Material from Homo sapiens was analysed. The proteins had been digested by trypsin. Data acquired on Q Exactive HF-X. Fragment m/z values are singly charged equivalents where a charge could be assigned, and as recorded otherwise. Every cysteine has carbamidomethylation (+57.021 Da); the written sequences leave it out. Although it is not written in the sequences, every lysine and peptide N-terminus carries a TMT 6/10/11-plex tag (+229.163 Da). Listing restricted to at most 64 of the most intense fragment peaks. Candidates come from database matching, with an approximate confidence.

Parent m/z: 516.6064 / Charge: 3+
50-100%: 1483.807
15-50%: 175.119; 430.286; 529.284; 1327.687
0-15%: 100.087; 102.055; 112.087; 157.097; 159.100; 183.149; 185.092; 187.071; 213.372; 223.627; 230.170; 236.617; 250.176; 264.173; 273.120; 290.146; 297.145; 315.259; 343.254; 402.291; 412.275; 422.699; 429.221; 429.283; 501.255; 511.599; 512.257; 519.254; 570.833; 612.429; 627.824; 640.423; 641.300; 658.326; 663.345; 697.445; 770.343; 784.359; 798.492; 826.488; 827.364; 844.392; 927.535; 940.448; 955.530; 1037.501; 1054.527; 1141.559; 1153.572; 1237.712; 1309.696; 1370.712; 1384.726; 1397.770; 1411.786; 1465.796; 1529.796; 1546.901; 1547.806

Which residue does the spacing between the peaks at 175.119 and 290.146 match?
The peaks are 115.027 apart, matching aspartate (D) with residue mass 115.027.

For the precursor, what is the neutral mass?
1546.797 Da, the result of (m/z minus 1.00728) times 3.

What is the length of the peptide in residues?
The peptide has 11 residues.

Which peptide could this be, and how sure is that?
LSPLGEEM[Oxidation]RDR (confidence 99%)

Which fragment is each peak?
b2 430.286 | y1 175.119 | y4-CH4SO 529.284 | y10-CH4SO 1141.559 | y9-CH4SO 1054.527 | intact tag 230.170 | b10-CH4SO 1309.696 | y5-CH4SO 658.326 | b1 343.254 | b5 697.445 | b6 826.488 | precursor 1547.806 | b2-H2O 412.275 | immonium R-NH3 112.087 | immonium E 102.055 | b4 640.423 | a1 315.259 | y2 290.146 | y4 2+ 297.145 | y3 2+ 223.627 | a4 612.429 | a6 798.492 | b7 955.530 | a7 927.535 | a2 402.291 | y7-CH4SO 844.392 | y3-NH3 429.221 | y2-NH3 273.120